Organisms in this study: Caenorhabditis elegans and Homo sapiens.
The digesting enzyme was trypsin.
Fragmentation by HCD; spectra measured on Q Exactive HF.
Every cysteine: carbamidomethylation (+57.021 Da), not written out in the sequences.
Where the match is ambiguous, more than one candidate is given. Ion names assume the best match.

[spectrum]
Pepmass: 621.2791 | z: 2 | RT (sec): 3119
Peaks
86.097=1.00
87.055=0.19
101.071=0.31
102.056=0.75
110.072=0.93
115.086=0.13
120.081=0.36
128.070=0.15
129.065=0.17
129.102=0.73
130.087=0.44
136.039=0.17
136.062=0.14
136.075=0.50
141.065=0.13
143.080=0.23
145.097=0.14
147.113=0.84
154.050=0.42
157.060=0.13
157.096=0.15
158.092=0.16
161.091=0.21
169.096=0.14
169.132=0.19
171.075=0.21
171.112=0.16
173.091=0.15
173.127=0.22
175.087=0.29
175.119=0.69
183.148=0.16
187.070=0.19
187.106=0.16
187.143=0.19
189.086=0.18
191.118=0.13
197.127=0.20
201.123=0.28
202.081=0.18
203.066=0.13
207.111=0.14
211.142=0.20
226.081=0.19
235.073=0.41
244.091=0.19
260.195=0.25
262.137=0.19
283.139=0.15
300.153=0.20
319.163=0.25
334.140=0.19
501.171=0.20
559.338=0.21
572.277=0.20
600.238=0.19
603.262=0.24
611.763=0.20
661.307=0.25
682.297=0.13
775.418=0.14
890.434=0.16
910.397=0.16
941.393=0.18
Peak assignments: 147.113 is y1 | 262.137 is y2 | 682.297 is y6 | 941.393 is y8 | 202.081 is b2 | 129.102 is y1-H2O | 130.087 is y1-NH3 | 283.139 is b3-H2O | 87.055 is a1 | 101.071 is Q immonium | 102.056 is E immonium | 120.081 is F immonium
Top hit: NSVMQSGFEDK
Match confidence: 98%
PTMs: none | Precursor error: +3.4 ppm | Intensity explained: 26% | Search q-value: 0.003 | Observed mass: 1240.544 Da